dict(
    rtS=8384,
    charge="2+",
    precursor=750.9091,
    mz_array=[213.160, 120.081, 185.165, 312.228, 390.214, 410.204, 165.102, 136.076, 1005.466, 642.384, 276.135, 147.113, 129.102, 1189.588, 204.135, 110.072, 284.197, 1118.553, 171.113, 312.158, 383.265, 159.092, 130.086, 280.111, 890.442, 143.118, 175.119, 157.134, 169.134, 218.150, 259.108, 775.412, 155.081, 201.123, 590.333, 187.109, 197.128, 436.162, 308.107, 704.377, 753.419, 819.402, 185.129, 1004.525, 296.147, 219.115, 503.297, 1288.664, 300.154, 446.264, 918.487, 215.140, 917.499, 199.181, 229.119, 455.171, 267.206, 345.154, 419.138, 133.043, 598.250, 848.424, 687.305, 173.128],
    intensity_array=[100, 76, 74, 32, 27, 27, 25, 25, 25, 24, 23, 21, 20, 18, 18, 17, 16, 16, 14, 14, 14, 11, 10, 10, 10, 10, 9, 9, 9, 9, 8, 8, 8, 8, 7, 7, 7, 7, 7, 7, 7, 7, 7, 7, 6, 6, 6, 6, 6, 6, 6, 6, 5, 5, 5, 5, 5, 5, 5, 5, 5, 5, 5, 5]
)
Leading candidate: VLVAIDDANSLWGK (high, 99%)
Theoretical neutral mass: 1499.7984 Da | Precursor error: +3.5 ppm | Precursor neutral mass: 1499.804 Da
What each peak is:
y1: 147.113
y2: 204.135
y3: 390.214
y4: 503.297
y5: 590.333
y6: 704.377
y7: 775.412
y8: 890.442
y9: 1005.466
y10: 1118.553
y11: 1189.588
y12: 1288.664
b2: 213.160
b3: 312.228
b4: 383.265
y1-H2O: 129.102
y1-NH3: 130.086
y2-NH3: 187.109
a2: 185.165
VA-CO internal: 143.118
AI-CO internal: 157.134
VA internal: 171.113
SL-CO internal: 173.128
AI internal: 185.129
SL internal: 201.123
ID internal: 229.119
LVA internal: 284.197
AID internal: 300.154
immonium W: 159.092

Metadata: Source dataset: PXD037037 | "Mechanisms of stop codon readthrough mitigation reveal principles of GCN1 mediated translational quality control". Species listed for the study: Caenorhabditis elegans and Homo sapiens. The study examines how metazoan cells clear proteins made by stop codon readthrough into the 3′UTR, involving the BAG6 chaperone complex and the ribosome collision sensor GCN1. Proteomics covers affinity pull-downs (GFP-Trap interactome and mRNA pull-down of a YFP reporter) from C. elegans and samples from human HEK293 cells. The sample was digested using trypsin. Instrument: Q Exactive HF; fragmentation: HCD.